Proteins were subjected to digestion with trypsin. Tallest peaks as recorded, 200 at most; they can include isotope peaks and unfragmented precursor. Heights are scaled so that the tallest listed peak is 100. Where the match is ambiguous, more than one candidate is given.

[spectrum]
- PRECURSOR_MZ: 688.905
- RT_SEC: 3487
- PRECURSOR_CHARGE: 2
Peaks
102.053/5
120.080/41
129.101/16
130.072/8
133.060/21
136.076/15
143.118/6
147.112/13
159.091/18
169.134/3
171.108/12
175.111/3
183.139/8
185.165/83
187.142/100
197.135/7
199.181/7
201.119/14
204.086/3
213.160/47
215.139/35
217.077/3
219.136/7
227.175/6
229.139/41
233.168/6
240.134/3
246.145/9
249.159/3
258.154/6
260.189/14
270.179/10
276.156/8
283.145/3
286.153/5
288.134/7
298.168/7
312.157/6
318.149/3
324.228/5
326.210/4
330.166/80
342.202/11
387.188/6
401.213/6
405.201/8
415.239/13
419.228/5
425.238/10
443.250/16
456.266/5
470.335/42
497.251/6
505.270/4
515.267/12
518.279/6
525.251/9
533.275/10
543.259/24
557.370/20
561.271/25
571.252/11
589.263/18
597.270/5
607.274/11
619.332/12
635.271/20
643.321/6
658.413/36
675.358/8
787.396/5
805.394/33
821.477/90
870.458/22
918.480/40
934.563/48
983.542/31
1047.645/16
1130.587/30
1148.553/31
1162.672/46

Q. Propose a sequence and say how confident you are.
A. {"TLDLLYTSPILK": "99%"}

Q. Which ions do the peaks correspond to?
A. 147.112 [y1 +K]; 470.335 [y4 +PIL]; 557.370 [y5 +S]; 658.413 [y6 +T]; 821.477 [y7 +Y]; 934.563 [y8 +L]; 1047.645 [y9 +L]; 1162.672 [y10 +D]; 215.139 [b2 +TL]; 330.166 [b3 +D]; 443.250 [b4 +L]; 129.101 [y1-H2O]; 312.157 [b3-H2O]; 425.238 [b4-H2O]; 187.142 [a2]; 324.228 [internal PIL]; 342.202 [internal LDL]; 136.076 [imm Y]

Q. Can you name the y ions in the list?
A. y1, y4, y5, y6, y7, y8, y9 and y10.

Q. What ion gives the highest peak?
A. m/z 187.142 is due to a2, that is, the first 2 residues (TL), charge 1+, minus CO.

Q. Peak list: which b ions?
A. b2, b3 and b4.

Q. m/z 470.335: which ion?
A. m/z 470.335 = y4; the last 4 residues (PILK), charge 1+.